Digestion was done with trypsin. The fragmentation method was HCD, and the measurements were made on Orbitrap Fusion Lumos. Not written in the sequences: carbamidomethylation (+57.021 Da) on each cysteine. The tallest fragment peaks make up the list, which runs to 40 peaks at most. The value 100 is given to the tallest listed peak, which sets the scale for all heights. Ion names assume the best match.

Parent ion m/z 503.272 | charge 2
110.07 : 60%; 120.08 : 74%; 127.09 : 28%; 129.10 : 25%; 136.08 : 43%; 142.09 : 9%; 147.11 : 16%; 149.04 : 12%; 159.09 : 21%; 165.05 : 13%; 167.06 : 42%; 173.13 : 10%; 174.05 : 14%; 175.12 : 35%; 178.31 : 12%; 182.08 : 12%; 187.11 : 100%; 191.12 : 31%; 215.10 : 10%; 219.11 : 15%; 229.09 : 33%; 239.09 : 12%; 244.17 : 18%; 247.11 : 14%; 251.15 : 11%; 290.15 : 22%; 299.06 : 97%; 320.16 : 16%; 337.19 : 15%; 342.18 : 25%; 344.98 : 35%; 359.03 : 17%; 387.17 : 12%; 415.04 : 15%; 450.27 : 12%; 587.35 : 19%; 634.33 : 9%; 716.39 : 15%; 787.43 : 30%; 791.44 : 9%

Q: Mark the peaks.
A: 175.12: y1 | 587.35: y5 | 787.43: y7 | 219.11: b2 | 290.15: b3 | 716.39: b7 | 191.12: a2 | 120.08: F immonium

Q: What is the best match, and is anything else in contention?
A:
1) AFAEALLDR [near certain, 98%]

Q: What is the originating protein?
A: 15-hydroxyprostaglandin dehydrogenase [NAD(+)] (O3P69_006842, A0AAW0U176), residues 45 to 53.

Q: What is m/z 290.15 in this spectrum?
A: m/z 290.15 corresponds to b3, i.e. the first 3 residues (AFA), charge 1+.